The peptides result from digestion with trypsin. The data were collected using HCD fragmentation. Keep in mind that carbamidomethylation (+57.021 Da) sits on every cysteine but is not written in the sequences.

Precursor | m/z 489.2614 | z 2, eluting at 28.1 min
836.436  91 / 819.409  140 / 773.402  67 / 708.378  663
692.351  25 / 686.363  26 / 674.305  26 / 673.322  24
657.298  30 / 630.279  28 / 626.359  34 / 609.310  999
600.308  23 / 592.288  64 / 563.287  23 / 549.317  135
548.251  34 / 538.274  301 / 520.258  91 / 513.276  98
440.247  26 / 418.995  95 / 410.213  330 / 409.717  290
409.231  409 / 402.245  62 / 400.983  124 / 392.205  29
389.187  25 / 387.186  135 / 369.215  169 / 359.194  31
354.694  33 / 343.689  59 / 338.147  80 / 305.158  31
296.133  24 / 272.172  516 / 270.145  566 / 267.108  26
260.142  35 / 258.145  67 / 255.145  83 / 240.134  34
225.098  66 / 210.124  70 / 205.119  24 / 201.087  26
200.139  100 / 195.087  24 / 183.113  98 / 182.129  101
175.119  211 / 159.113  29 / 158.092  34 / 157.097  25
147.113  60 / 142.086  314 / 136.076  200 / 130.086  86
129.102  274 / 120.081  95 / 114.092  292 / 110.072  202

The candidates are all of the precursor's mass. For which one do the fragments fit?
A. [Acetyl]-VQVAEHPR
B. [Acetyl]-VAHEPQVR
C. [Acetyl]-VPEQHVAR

Candidate A. Matched ions (b and y): 13 for A, 4 for B and 3 for C.

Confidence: confident
Assigned peaks:
immonium H: 110.072
a1: 114.092
b1: 142.086
y1-NH3: 158.092
y1: 175.119
internal-AE: 201.087
y2-NH3: 255.145
internal-EH: 267.108
b2: 270.145
y2: 272.172
y5 2+: 305.158
internal-AEH: 338.147
y6 2+: 354.694
b3: 369.215
y3-NH3: 392.205
y3: 409.231
y7-H2O 2+: 409.717
y7-NH3 2+: 410.213
b4: 440.247
y4-H2O: 520.258
y4: 538.274
y5-NH3: 592.288
y5: 609.310
y6: 708.378
y7-NH3: 819.409
y7: 836.436